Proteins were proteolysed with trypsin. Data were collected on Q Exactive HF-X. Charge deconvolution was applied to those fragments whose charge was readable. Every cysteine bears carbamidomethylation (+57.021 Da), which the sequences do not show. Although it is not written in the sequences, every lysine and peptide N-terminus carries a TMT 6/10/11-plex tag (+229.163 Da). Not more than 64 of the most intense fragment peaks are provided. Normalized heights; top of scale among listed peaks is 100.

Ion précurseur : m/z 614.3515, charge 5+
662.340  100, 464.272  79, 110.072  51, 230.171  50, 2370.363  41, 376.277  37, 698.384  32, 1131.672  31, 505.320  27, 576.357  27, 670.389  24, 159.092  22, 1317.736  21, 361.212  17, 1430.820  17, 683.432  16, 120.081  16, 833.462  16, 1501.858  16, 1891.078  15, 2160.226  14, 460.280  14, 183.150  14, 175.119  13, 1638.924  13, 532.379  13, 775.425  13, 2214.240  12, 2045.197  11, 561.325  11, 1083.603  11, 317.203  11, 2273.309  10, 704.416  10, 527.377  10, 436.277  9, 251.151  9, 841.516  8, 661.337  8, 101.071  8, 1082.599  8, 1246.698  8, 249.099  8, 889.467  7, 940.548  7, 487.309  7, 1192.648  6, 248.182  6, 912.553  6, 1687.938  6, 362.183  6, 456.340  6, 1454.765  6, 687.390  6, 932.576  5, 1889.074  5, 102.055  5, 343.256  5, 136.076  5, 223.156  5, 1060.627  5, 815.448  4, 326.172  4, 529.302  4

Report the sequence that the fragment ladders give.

A precursor at m/z 614.3515 with charge 5+ means a neutral mass of 3066.721 Da.

Take water plus a proton (19.018) as the start and read the y series from the C-terminus:
y1 175.119: +156.101 = R
y2 532.379: +357.260 = K(+229.16)
y(n) 932.576: +400.197 = a stretch of undetermined residues
y(n) 1060.627: +128.051 = Q
y(n) 1131.672: +71.045 = A
y(n) 1246.698: +115.026 = D
y(n) 1317.736: +71.038 = A
y(n) 1430.820: +113.084 = L/I
y(n) 1501.858: +71.038 = A
y(n) 1687.938: +186.080 = W
y(n) 2045.197: +357.259 = K(+229.16)
y(n) 2160.226: +115.029 = D
y(n) 2273.309: +113.083 = L/I
y(n) 2370.363: +97.054 = P
Remaining mass between the last y ion and MH+: 697.37 = a stretch of undetermined residues

b ladder (N-terminus first), start = proton (1.007):
b1 317.203: +316.196 = S with the terminal +229.16
b2 464.272: +147.069 = F
b3 561.325: +97.053 = P
b4 698.384: +137.059 = H

What the steps support is SFPHPLDKWALADAQ[gap 400.197]KR; they leave the rest open. L is written for L/I.

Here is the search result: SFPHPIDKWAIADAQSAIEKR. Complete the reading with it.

Gap 400.197 -> SAIE (400.196)
The whole peptide comes to 3066.722 Da, against 3066.721 measured.

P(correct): 99%
Labelled peaks: imm. Q at 101.07, imm. E at 102.06, imm. H at 110.07, imm. F at 120.08, imm. W at 159.09, y1 at 175.12, tag ion at 230.17, b1 at 317.20, int. PID at 326.17, a2 at 436.28, b2 at 464.27, int. EK at 487.31, y2 at 532.38, b3 at 561.33, a4 at 670.39, int. PIDK at 683.43, b4 at 698.38, y6 at 932.58, int. PIDKWA at 940.55, y7 at 1060.63, y8 at 1131.67, y9 at 1246.70, y10 at 1317.74, y11 at 1430.82, y12 at 1501.86, y13 at 1687.94, y14 at 2045.20, y15 at 2160.23, y16 at 2273.31, y17 at 2370.36